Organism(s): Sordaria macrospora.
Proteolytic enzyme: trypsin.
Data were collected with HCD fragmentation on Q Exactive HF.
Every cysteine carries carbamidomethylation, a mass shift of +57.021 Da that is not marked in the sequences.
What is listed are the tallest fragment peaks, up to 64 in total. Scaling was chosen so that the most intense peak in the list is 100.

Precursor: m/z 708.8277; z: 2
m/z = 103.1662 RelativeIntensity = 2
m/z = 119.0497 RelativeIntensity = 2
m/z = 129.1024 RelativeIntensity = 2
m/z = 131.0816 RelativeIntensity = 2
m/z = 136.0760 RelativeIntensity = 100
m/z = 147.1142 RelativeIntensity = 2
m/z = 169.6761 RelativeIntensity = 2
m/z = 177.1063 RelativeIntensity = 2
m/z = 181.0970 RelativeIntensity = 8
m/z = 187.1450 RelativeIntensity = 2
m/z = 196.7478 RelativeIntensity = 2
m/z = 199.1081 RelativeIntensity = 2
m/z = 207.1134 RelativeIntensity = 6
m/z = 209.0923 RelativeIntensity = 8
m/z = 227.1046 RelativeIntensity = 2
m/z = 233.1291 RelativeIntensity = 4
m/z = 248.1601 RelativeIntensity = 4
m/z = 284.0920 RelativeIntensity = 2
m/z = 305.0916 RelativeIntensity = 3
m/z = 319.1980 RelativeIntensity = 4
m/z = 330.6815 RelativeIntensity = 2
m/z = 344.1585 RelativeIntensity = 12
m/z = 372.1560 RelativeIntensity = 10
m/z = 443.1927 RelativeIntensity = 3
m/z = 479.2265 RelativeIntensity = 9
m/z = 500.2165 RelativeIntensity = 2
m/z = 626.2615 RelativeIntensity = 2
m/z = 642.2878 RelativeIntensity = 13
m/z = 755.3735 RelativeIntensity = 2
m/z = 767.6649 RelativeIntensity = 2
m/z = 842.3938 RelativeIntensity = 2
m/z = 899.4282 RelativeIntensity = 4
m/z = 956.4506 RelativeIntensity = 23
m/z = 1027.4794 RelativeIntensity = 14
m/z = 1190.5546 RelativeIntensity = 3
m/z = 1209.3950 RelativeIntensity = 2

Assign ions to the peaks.
y(1)-H2O = 129.1024, immonium Y = 136.0760, y(1) = 147.1142, a(2) = 199.1081, b(2)-H2O = 209.0923, b(2) = 227.1046, y(2) = 248.1601, y(3) = 319.1980, b(3)-H2O = 372.1560, b(4)-H2O = 443.1927, y(4) = 479.2265, b(5)-H2O = 500.2165, y(5) = 642.2878, y(6) = 755.3735, y(7) = 842.3938, y(8) = 899.4282, y(9) = 956.4506, y(10) = 1027.4794, y(11) = 1190.5546

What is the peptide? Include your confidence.
EPYAGGSIYCATK
Conf.: high
Lower-ranked matches: none

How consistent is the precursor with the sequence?
Calculated m/z: 708.8268; error: +1.2 ppm.

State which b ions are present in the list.
b2.